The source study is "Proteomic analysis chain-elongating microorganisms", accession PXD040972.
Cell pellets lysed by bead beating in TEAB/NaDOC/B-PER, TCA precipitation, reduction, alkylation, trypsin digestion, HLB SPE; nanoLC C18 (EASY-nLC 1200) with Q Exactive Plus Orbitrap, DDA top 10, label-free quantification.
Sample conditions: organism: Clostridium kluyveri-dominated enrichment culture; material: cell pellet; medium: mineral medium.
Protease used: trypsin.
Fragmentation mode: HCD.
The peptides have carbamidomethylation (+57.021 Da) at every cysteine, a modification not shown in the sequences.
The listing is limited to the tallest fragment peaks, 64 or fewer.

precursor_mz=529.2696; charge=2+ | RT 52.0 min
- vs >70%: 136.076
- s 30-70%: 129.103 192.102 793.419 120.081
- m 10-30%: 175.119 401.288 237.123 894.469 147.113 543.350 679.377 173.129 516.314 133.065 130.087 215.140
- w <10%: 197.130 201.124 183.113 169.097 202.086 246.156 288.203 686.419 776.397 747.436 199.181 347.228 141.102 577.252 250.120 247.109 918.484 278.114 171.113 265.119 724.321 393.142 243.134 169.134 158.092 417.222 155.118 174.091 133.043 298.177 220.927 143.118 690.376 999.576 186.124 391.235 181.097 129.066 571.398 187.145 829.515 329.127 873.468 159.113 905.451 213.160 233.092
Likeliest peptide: YTNYDIIR
Chance of being right: 99%
Modifications: none; Elemental formula: C48H72N12O15; Cleavages seen: 7 of 7; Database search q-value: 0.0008; Observed mass: 1056.525 Da
Annotated peaks: imm. Y 136.076 | y1-NH3 158.092 | y1 175.119 | a2 237.123 | b2-H2O 247.109 | int NY-CO 250.120 | b2 265.119 | int NY 278.114 | y2 288.203 | int NYD 393.142 | y3 401.288 | y4 516.314 | y5 679.377 | y6-NH3 776.397 | y6 793.419 | y7 894.469